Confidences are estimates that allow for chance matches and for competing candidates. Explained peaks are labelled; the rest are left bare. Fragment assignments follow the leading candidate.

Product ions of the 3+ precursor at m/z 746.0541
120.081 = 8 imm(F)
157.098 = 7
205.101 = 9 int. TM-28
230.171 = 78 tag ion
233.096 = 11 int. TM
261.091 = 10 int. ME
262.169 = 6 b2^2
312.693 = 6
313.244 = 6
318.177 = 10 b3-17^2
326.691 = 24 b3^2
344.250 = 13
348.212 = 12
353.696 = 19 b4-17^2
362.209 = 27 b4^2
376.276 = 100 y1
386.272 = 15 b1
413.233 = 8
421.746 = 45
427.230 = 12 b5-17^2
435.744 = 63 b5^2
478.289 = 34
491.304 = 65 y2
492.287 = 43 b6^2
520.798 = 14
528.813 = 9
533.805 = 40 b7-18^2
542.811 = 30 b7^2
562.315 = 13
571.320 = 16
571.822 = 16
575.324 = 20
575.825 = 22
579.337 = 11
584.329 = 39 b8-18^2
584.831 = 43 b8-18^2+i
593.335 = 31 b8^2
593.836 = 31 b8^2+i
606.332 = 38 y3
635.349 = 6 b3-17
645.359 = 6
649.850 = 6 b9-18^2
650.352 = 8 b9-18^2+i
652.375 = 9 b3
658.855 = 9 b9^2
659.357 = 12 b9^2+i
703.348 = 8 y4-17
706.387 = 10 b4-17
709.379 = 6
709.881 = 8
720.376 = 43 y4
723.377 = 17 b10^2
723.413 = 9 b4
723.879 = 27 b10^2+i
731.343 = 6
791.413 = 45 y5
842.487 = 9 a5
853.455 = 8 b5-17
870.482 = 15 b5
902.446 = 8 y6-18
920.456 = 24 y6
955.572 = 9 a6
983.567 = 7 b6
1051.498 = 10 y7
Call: (+229.16)-RHEAFLTTMEANDDK(+229.16) 99%
PTMs: a TMT 6/10/11-plex tag on the N-terminus and a TMT 6/10/11-plex tag on K15
Calculated mass: 2235.1360 Da
Mass error: +2.0 ppm
Intensity explained: 79%
Bond coverage: 14 of 14
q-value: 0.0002
Measured neutral mass: 2235.140 Da

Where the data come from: This one is from Drosophila melanogaster. Recorded for this sample: run type: fraction series; strain: w1118; material: thorax (skeletal muscle), male; mixed conditions: age 1 week and 8 weeks; fraction: 12. Proteins were subjected to digestion with trypsin. Tandem mass spectra were obtained on Orbitrap Fusion by means of HCD fragmentation.